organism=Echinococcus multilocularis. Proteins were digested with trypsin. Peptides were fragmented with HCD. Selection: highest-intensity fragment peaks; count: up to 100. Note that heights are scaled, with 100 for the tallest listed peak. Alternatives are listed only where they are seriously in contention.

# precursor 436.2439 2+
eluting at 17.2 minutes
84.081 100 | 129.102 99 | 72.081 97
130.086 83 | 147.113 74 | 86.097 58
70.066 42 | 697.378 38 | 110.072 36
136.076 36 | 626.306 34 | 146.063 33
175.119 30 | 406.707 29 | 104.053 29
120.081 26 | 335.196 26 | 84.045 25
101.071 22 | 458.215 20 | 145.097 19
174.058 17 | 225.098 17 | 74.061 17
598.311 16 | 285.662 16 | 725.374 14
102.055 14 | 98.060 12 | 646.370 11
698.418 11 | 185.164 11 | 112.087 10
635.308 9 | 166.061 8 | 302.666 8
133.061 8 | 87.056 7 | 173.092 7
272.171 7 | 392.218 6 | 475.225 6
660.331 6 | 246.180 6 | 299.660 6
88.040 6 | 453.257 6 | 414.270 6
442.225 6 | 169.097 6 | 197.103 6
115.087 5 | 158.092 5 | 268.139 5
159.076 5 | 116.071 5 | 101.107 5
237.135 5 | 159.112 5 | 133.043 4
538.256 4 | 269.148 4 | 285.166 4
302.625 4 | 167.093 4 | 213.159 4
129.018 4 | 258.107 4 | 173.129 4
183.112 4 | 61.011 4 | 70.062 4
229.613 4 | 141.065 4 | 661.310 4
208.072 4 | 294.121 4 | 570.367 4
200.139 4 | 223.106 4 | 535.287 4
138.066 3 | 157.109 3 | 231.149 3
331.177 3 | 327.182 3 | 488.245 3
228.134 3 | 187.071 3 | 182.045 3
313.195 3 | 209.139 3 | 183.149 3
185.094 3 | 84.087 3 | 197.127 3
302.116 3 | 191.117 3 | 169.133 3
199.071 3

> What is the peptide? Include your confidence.
[Acetyl]-MQRPAVK [0.99]

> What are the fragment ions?
immonium K-NH3 at 84.08 | y1-H2O at 129.10 | immonium V at 72.08 | y1-NH3 at 130.09 | y1 at 147.11 | immonium P at 70.07 | a6 at 697.38 | b5 at 626.31 | a1 at 146.06 | immonium M at 104.05 | immonium Q-NH3 at 84.05 | immonium Q at 101.07 | b3 at 458.22 | b1 at 174.06 | a5 at 598.31 | b6 at 725.37 | immonium R-NH3 at 112.09 | y2 at 246.18 | int QRPA at 453.26 | y4 at 414.27 | immonium K at 101.11 | y5 at 570.37 | b2 at 302.12

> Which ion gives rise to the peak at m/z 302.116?
m/z 302.116 is b2: the first 2 residues (MQ), charge 1+.